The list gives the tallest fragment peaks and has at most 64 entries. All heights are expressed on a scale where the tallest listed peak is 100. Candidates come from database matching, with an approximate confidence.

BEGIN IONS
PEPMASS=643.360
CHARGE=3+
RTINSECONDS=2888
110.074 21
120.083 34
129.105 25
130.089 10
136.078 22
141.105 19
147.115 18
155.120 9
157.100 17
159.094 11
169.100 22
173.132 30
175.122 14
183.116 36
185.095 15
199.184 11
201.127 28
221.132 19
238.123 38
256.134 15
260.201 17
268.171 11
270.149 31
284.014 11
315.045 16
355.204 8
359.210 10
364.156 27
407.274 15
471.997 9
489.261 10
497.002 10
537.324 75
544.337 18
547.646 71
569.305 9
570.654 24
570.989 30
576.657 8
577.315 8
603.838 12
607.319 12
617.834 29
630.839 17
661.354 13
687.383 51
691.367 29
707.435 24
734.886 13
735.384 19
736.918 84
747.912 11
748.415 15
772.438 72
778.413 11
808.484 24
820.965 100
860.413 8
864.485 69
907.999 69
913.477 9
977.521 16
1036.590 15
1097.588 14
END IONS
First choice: LSSPAVIN(+0.98)ARVSTISLPTT
Conf.: 90%
Modified residues: deamidation on N8
Formula: C84H146N22O29
Matched intensity: 42%
Source protein: Trypsin-3 (PRSS3, P35030)
Position in protein: 170-188
Taxon: Homo sapiens
Stretches of unproven order: N8-T19
Assigned peaks:
mz,ion
173.132,a2+
183.116,b2-H2O+
201.127,b2+
270.149,b3-H2O+
547.646,y16+++
576.657,y17+++
630.839,y12++
687.383,y13++
736.918,y14++
772.438,y15++
820.965,y16++
864.485,y17++
907.999,y18++

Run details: Organism(s): Homo sapiens. The spectra were recorded with HCD fragmentation.